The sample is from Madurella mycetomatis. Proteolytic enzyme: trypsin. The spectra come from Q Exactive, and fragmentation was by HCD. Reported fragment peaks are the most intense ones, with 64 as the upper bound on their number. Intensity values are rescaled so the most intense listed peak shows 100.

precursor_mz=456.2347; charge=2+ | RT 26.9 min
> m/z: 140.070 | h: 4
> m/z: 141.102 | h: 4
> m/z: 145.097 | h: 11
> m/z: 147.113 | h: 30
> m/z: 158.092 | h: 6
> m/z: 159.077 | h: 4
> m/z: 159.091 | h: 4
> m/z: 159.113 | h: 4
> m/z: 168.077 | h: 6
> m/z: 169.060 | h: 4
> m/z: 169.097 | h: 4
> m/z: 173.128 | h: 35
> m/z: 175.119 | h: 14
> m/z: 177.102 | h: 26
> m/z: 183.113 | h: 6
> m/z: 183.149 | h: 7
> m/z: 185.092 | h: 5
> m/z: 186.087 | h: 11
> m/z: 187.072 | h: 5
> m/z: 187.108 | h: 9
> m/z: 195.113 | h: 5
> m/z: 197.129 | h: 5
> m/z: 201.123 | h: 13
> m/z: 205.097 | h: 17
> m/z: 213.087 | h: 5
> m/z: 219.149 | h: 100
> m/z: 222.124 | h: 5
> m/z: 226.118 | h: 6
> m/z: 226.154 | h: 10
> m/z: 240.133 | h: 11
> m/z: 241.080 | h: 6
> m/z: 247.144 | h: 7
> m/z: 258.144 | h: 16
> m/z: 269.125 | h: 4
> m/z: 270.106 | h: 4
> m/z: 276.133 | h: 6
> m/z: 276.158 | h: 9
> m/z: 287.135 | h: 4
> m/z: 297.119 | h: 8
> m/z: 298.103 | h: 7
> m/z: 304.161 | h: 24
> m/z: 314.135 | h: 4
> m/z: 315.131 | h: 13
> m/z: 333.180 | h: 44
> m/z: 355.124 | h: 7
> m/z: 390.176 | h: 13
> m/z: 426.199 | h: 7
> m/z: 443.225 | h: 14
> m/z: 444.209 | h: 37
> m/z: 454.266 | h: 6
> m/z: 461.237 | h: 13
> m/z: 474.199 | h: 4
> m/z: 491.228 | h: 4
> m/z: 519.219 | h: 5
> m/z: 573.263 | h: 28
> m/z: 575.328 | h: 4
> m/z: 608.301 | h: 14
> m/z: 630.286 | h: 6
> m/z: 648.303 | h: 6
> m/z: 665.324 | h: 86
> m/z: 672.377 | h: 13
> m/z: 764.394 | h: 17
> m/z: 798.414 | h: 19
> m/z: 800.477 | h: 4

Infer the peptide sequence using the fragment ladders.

The precursor sits at m/z 456.2347 with charge 2+, so the neutral mass is 910.455 Da.

Here is the y series, read from the C-terminus and starting from water plus a proton (19.018):
y1 147.113: +128.095 = K
y2 276.158: +129.045 = E
y3 333.180: +57.022 = G
y4 461.237: +128.057 = Q
y5 608.301: +147.064 = F
y6 665.324: +57.023 = G
y7 764.394: +99.070 = V
What is left from the last y ion to MH+: 147.07 = F

b series, N-terminal end first, starting from the mass of a proton (1.007):
b2 247.144: +246.137 = a mass that would fit F + V
b3 304.161: +57.017 = G

The peptide in the match is FVGFQGEK, at 910.455 Da by calculation.

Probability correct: 99%
Ion assignments:
y1: 147.113
y2: 276.158
y3: 333.180
y4: 461.237
y5: 608.301
y6: 665.324
y7: 764.394
b2: 247.144
b3: 304.161
y2-H2O: 258.144
y4-H2O: 443.225
y4-NH3: 444.209
y6-NH3: 648.303
a2: 219.149
internal QG-CO: 158.092
internal GE-CO: 159.077
internal GE-H2O: 169.060
internal GF-CO: 177.102
internal QG: 186.087
internal GE: 187.072
internal GF: 205.097
internal FQ: 276.133
internal QGE-H2O: 297.119
internal QGE: 315.131
internal GFQG: 390.176